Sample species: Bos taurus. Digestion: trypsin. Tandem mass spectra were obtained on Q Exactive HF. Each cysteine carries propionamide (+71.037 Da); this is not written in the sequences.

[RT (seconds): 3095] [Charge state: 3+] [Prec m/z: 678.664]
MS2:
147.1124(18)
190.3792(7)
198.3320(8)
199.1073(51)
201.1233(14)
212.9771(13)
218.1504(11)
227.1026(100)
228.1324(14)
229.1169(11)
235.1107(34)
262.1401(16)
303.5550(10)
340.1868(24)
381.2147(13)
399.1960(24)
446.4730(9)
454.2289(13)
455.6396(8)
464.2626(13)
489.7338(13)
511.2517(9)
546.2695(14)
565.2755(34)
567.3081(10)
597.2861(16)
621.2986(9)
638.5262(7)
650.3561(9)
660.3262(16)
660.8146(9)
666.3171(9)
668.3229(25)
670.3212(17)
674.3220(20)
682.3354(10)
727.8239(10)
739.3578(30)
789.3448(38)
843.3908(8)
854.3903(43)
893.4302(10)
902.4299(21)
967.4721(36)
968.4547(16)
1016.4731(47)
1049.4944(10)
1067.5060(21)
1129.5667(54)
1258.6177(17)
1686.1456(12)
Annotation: 147.1124 y1, 218.1504 y2, 381.2147 y3, 597.2861 y5, 668.3229 y6, 739.3578 y7, 854.3903 y8, 967.4721 y9, 1067.5060 b10, 201.1233 y2-17, 511.2517 y10-17^2, 489.7338 b9-18^2, 1049.4944 b10-18
Ranking: {"VDQSLHTNTALDAASEYAK": "90%"}
Chemical formula: C86H136N24O33 | Explained intensity: 26% | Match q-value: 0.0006 | Species: Bos taurus | Neutral mass: 2032.970 Da | Stretches of unproven order: V1-A10, S15-E16